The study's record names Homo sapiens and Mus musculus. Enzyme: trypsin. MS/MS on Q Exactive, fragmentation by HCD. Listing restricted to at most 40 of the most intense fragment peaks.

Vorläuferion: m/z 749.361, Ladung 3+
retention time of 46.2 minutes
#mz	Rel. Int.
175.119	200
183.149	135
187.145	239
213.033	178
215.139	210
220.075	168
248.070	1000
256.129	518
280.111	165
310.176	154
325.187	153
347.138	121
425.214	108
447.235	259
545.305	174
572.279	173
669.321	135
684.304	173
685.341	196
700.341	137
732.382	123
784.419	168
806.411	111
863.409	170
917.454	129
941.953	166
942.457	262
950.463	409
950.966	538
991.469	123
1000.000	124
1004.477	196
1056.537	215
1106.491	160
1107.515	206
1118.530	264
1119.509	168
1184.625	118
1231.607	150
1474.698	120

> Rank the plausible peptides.
* SC(cam)VPLNTNELNSNENIHYK	90%

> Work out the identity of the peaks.
310.176 (y2) | 447.235 (y3) | 917.454 (y7) | 1004.477 (y8) | 1118.530 (y9) | 1231.607 (y10) | 1474.698 (y12) | 950.463 (y16^2) | 1000.000 (y17^2) | 248.070 (b2) | 347.138 (b3) | 941.953 (y16-NH3^2) | 220.075 (a2) | 325.187 (int. PLN) | 669.321 (int. PLNTNE) | 942.457 (y16-NH3^2 iso1) | 950.966 (y16^2 iso1)

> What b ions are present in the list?
b2 and b3.